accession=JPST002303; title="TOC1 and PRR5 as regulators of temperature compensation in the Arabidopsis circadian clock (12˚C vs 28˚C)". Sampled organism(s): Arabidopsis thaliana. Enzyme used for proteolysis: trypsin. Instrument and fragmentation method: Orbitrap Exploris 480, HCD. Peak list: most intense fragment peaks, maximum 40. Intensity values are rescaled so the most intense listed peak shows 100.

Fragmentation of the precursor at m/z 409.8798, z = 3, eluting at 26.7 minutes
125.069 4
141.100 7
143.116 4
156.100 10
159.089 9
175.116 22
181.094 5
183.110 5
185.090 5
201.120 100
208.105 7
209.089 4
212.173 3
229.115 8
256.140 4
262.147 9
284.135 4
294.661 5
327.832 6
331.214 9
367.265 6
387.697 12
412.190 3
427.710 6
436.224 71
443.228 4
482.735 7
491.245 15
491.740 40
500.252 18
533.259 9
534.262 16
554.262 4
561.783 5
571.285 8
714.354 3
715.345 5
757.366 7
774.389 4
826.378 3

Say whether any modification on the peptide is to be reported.
Negative.

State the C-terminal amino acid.
Arginine, written R.

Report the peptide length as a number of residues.
A total of 9 residues.

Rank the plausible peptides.
DIQPWQERR
Confidence in the match: 99%

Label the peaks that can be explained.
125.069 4 ?
141.100 7 ?
143.116 4 ?
156.100 10 ?
159.089 9 immonium W
175.116 22 y1
181.094 5 ?
183.110 5 ?
185.090 5 ?
201.120 100 a2
208.105 7 ?
209.089 4 ?
212.173 3 ?
229.115 8 b2
256.140 4 internal PW-CO
262.147 9 ?
284.135 4 internal PW
294.661 5 y4++
327.832 6 ?
331.214 9 y2
367.265 6 ?
387.697 12 y5++
412.190 3 internal QPW
427.710 6 y6-NH3++
436.224 71 y6++
443.228 4 y3-NH3
482.735 7 ?
491.245 15 y7-H2O++
491.740 40 y7-NH3++
500.252 18 y7++
533.259 9 ?
534.262 16 ?
554.262 4 ?
561.783 5 ?
571.285 8 y4-NH3
714.354 3 ?
715.345 5 ?
757.366 7 y5-NH3
774.389 4 y5
826.378 3 ?

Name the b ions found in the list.
b2.

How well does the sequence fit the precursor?
Error in ppm: +1.6 (calculated m/z 409.8791).

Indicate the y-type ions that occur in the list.
y1, y2, y4, y5, y6 and y7.